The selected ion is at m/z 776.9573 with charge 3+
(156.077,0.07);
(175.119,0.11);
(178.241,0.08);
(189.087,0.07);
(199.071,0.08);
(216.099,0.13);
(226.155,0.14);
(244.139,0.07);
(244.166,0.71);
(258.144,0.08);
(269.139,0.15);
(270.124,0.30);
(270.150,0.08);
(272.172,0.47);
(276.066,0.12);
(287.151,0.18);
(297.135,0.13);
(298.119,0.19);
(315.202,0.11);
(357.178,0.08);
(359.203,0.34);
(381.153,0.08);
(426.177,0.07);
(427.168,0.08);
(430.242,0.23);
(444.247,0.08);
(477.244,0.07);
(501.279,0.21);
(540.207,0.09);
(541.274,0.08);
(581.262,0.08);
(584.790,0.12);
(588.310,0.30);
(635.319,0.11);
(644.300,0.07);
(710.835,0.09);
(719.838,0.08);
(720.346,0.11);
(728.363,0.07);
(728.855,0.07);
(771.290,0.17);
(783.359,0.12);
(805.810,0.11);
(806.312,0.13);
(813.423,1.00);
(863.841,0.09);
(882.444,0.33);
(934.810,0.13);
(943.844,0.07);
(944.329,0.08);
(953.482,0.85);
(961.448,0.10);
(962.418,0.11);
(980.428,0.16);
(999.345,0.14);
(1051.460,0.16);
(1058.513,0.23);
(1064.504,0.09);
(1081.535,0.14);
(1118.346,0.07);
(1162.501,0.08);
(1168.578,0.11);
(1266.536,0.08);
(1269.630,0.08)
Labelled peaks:
y2-H2O 226.155
y2 244.166
a2 287.151
b2-H2O 297.135
b2-NH3 298.119
y3 315.202
b3-H2O 426.177
y4 444.247
y7 783.359
y14(2+) 805.810
y14(2+)+i 806.312
y17-NH3(2+) 999.345
Possible identities:
1. QWEC[+57.0215]DGENDC[+57.0215]HDHSDEAPK [90%]
Theoretical neutral mass: 2327.8444 Da; Bonds covered: 5 of 18; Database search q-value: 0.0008; From protein: Prolow-density lipoprotein receptor-related protein 1 (Lrp1, Q91ZX7); Location: 2876-2894; Order not fixed by the main ion series: Q1-D5, G6-D12, H13-D15, P18-K19

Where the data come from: The sample under study is from Mus musculus. Sample details: strain: C57; material: sensorimotor cortex homogenate; treatment: alpha-synuclein preformed fibrils; time: 3 months post-injection; extract: phosphopeptide enrichment (PolyMAC). Enzymatic digestion was performed using trypsin. For these measurements the instrument was Orbitrap Fusion Lumos and fragmentation was done by HCD.